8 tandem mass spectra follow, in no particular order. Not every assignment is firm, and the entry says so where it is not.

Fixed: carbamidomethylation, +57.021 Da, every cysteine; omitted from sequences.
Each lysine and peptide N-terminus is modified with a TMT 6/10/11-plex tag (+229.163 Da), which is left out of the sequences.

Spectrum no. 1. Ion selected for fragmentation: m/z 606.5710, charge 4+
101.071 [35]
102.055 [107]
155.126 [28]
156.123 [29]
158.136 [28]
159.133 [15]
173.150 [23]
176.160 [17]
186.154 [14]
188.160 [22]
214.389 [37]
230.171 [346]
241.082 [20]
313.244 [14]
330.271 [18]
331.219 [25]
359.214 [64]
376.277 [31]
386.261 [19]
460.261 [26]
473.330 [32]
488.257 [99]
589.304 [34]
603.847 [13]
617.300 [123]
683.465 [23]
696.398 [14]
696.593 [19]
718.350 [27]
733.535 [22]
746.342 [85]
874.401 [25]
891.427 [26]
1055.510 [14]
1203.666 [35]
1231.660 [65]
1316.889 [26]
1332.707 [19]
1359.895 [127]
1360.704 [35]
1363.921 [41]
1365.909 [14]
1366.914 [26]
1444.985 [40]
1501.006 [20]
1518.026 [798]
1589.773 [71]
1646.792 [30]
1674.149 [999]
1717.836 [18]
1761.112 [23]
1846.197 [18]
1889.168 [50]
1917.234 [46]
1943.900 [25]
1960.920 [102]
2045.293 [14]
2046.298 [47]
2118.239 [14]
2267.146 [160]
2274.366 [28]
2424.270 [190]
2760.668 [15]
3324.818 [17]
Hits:
1. ECTIQEKDRDGCPK (0.60)
Matched peaks: 376.28 y1 | 473.33 y2 | 359.21 b1 | 331.22 a1 | 101.07 imm(Q) | 102.06 imm(E) | 230.17 intact tag

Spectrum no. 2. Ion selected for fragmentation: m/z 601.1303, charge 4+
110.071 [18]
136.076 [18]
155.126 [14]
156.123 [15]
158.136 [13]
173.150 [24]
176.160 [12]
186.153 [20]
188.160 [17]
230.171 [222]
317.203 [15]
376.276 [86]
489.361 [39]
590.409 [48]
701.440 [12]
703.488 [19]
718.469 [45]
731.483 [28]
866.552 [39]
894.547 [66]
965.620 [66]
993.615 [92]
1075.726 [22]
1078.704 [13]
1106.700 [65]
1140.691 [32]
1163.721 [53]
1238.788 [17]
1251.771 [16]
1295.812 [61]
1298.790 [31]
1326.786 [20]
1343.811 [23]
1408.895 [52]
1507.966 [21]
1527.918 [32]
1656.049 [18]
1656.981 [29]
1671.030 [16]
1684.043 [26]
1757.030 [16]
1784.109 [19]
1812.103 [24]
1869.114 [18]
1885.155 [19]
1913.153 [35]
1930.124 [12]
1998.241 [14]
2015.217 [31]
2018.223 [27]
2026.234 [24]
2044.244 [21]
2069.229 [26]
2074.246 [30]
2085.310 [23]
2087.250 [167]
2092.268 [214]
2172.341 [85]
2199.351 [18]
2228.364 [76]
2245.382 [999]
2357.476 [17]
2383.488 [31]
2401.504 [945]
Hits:
1. SGKYVLGYKQTLK (0.99)
Matched peaks: 376.28 y1 | 489.36 y2 | 590.41 y3 | 718.47 y4 | 1075.73 y5 | 1238.79 y6 | 1295.81 y7 | 1408.90 y8 | 1507.97 y9 | 1671.03 y10 | 2085.31 y12 | 317.20 b1 | 731.48 b3 | 894.55 b4 | 993.62 b5 | 1106.70 b6 | 1163.72 b7 | 1326.79 b8 | 1684.04 b9 | 1812.10 b10 | 1913.15 b11 | 2026.23 b12 | 701.44 y4-NH3 | 703.49 a3 | 866.55 a4 | 965.62 a5 | 1078.70 a6 | 1298.79 a8 | 1656.05 a9 | 1784.11 a10 | 1885.16 a11 | 1998.24 a12 | 2401.50 p | 136.08 imm(Y) | 230.17 intact tag

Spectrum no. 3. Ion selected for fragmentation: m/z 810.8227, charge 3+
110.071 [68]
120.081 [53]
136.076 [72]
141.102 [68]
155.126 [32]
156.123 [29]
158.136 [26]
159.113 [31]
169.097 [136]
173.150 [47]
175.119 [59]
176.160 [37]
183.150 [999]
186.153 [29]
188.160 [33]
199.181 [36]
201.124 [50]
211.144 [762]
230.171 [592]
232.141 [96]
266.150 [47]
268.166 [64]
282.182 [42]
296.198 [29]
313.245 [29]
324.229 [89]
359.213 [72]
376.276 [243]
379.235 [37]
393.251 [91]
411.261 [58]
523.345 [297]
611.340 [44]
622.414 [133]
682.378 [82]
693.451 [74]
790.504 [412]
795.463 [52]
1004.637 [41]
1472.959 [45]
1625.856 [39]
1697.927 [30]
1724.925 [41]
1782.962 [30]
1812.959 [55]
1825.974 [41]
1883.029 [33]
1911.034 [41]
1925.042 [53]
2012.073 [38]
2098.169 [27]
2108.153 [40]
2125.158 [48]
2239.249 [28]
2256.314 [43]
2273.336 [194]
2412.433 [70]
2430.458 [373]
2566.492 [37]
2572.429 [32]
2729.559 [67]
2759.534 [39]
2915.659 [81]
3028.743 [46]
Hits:
1. EIGQSVDEVEKLIKR (0.60)
Matched peaks: 175.12 y1 | 1472.96 y8 | 359.21 b1 | 2256.31 b14 | 2430.46 p | 230.17 intact tag

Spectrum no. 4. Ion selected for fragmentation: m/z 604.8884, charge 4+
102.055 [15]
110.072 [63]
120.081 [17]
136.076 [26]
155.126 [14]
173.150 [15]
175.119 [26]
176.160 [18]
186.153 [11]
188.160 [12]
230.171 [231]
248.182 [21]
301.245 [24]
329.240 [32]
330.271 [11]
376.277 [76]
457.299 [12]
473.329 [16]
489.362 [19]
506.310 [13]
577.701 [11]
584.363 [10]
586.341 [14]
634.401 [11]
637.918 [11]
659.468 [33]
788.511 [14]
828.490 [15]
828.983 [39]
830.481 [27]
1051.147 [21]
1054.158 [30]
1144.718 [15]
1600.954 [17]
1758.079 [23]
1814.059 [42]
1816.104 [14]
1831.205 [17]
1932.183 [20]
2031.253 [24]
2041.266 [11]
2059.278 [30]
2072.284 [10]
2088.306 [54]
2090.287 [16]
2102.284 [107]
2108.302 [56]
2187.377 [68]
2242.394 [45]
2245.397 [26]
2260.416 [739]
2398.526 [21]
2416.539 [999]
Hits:
1. VQESLKKQEGLLK (0.90)
Matched peaks: 376.28 y1 | 489.36 y2 | 659.47 y4 | 788.51 y5 | 1831.21 y10 | 2088.31 y12 | 329.24 b1 | 457.30 b2 | 586.34 b3 | 1758.08 b9 | 2041.27 b12 | 301.25 a1 | 2416.54 p | 102.06 imm(E) | 230.17 intact tag

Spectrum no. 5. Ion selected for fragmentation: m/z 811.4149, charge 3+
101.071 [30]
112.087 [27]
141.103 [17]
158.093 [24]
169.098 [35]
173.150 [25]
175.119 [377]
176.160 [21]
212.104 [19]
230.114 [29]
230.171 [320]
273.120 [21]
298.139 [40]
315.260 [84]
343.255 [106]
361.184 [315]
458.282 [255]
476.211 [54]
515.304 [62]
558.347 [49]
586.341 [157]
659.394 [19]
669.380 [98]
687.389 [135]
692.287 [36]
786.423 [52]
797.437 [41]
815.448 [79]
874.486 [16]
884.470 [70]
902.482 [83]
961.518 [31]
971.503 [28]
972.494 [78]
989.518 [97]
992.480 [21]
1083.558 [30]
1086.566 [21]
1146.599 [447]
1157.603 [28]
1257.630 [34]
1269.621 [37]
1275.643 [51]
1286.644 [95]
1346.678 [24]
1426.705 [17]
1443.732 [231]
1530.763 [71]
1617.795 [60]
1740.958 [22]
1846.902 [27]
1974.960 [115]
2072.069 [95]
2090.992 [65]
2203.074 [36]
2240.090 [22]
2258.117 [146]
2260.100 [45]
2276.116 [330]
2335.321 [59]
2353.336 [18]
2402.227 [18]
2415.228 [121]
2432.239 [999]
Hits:
1. IDGATQSSPAEPKSEDADR (0.99)
Matched peaks: 175.12 y1 | 361.18 y3 | 476.21 y4 | 692.29 y6 | 1146.60 y8 | 1275.64 y9 | 1346.68 y10 | 1443.73 y11 | 1530.76 y12 | 1617.80 y13 | 1846.90 y15 | 1974.96 y17 | 343.26 b1 | 458.28 b2 | 515.30 b3 | 586.34 b4 | 687.39 b5 | 815.45 b6 | 902.48 b7 | 989.52 b8 | 1086.57 b9 | 1157.60 b10 | 1286.64 b11 | 1740.96 b13 | 2072.07 b16 | 2258.12 b18 | 158.09 y1-NH3 | 273.12 y2-NH3 | 1257.63 y9-H2O | 1426.71 y11-NH3 | 669.38 b5-H2O | 797.44 b6-H2O | 884.47 b7-H2O | 971.50 b8-H2O | 972.49 b8-NH3 | 1269.62 b11-NH3 | 315.26 a1 | 558.35 a4 | 659.39 a5 | 874.49 a7 | 961.52 a8 | 2432.24 p | 141.10 PA-CO internal | 169.10 PA internal | 212.10 TQ-H2O internal | 230.11 TQ internal | 298.14 PAE internal | 786.42 PKSED internal | 101.07 imm(Q) | 112.09 imm(R-NH3) | 230.17 intact tag

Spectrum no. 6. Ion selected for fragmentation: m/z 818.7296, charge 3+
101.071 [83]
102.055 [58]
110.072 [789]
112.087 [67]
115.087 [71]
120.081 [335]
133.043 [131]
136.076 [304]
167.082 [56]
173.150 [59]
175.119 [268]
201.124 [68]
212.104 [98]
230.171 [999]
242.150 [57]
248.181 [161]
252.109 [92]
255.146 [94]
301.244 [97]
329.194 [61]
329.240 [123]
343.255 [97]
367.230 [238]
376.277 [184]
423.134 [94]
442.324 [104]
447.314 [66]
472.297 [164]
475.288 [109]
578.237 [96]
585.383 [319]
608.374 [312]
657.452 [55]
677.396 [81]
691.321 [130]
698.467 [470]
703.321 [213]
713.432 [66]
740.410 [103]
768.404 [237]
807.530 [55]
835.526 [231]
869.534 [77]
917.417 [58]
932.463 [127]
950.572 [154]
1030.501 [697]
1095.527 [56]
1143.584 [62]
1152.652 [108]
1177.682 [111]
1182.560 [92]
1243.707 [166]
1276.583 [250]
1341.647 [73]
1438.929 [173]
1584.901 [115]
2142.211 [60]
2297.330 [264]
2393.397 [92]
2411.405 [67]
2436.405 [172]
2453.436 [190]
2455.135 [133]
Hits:
1. HIQCFDLESYLQLNCER (0.99)
Matched peaks: 175.12 y1 | 578.24 y4 | 691.32 y5 | 932.46 y7 | 1095.53 y8 | 1182.56 y9 | 367.23 b1 | 608.37 b3 | 768.40 b4 | 1030.50 b6 | 1143.58 b7 | 1341.65 b9-H2O | 740.41 a4 | 423.13 CFD internal | 101.07 imm(Q) | 102.06 imm(E) | 110.07 imm(H) | 112.09 imm(R-NH3) | 120.08 imm(F) | 133.04 imm(C(cam)) | 136.08 imm(Y) | 230.17 intact tag

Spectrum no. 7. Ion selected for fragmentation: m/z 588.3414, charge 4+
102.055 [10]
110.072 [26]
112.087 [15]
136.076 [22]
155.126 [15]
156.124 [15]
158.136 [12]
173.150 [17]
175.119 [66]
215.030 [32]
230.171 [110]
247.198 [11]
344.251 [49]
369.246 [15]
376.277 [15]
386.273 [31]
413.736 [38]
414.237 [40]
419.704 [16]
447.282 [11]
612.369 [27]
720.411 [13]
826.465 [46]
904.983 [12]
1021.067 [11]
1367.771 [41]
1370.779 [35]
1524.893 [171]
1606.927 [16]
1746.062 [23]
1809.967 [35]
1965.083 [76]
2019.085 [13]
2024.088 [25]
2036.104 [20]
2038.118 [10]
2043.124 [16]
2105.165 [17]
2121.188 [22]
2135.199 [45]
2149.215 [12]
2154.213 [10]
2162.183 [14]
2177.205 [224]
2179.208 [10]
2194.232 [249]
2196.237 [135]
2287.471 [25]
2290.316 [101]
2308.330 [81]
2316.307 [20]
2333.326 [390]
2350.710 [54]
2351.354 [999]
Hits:
1. RPEVDGEKYQKGTR (0.90)
Matched peaks: 175.12 y1 | 1524.89 y9 | 1965.08 y13 | 386.27 b1 | 612.37 b3 | 826.47 b5 | 413.74 b5++ | 102.06 imm(E) | 112.09 imm(R-NH3) | 136.08 imm(Y) | 230.17 intact tag | 414.24 b5++ iso1

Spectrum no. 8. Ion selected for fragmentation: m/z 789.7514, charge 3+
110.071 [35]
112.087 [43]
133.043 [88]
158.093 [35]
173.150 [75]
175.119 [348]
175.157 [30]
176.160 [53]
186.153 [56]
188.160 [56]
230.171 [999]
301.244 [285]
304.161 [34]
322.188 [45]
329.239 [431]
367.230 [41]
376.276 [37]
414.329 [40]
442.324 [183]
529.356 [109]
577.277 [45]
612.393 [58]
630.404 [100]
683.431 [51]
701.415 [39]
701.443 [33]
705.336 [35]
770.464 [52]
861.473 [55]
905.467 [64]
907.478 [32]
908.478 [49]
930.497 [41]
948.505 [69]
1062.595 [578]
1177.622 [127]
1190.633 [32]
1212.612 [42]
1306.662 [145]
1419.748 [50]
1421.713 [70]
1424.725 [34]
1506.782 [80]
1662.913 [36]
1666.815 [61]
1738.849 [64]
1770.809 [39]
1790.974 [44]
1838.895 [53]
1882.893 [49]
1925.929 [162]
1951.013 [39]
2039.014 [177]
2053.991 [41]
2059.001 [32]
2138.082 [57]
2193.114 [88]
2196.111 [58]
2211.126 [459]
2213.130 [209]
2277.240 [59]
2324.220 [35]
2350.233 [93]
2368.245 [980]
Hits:
1. VISTACSLEDKQCLER (0.99)
Matched peaks: 175.12 y1 | 304.16 y2 | 577.28 y4 | 705.34 y5 | 1062.60 y6 | 1177.62 y7 | 1306.66 y8 | 1419.75 y9 | 1506.78 y10 | 1666.82 y11 | 1838.90 y13 | 1925.93 y14 | 2039.01 y15 | 329.24 b1 | 442.32 b2 | 529.36 b3 | 630.40 b4 | 701.44 b5 | 861.47 b6 | 948.51 b7 | 1190.63 b9 | 1662.91 b11 | 1790.97 b12 | 1951.01 b13 | 158.09 y1-NH3 | 612.39 b4-H2O | 683.43 b5-H2O | 930.50 b7-H2O | 301.24 a1 | 414.33 a2 | 112.09 imm(R-NH3) | 133.04 imm(C(cam)) | 230.17 intact tag

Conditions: The biological material was derived from Homo sapiens. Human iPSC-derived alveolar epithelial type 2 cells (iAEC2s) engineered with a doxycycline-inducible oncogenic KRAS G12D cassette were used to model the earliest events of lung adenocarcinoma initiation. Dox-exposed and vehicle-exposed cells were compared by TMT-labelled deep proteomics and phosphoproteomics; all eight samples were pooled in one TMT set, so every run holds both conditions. The digesting enzyme was trypsin. For these measurements the instrument was Q Exactive HF-X. Fragment m/z values are singly charged equivalents where a charge could be assigned, and as recorded otherwise.